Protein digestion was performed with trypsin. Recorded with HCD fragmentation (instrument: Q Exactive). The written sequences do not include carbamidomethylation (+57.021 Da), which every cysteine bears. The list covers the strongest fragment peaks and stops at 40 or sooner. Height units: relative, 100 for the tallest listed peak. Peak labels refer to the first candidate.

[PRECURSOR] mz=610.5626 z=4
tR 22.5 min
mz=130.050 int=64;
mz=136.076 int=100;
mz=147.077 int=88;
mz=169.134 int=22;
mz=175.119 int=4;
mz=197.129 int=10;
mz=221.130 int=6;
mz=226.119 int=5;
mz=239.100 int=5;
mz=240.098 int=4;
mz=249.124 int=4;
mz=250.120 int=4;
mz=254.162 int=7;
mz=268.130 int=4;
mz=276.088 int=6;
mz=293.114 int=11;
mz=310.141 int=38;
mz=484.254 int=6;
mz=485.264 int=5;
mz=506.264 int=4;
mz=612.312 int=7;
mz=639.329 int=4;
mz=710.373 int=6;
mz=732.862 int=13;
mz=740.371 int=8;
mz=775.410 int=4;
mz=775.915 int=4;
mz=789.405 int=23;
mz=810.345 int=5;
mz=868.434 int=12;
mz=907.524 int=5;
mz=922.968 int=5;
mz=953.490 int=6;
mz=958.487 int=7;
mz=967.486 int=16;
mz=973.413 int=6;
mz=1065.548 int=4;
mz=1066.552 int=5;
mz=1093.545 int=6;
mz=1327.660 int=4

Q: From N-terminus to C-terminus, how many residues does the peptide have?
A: The peptide has 21 residues.

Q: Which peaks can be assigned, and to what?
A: 147.08: y1 +Q, 310.14: y2 +Y, 506.26: y4 +PV, 254.16: b2 +RP, 484.25: b4 +TE, 612.31: b5 +Q, 740.37: b6 +Q, 868.43: b7 +Q, 1093.55: b9 +PQ, 1327.66: b11 +PH, 732.86: b12(2+) +H, 789.41: b13(2+) +I, 967.49: b17(2+), 1065.55: b19(2+) +PV, 130.05: y1-NH3, 293.11: y2-NH3, 958.49: y9-NH3, 922.97: b16-H2O(2+), 169.13: internal PV-CO, 197.13: internal PV, 226.12: internal QP, 485.26: internal PHHI, 710.37: internal PQPHHI, 136.08: Y immonium

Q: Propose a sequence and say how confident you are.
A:
- RPTEQQQPQPHHIPTSAPVYQ (prob. 0.99)

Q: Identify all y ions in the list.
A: y1, y2 and y4.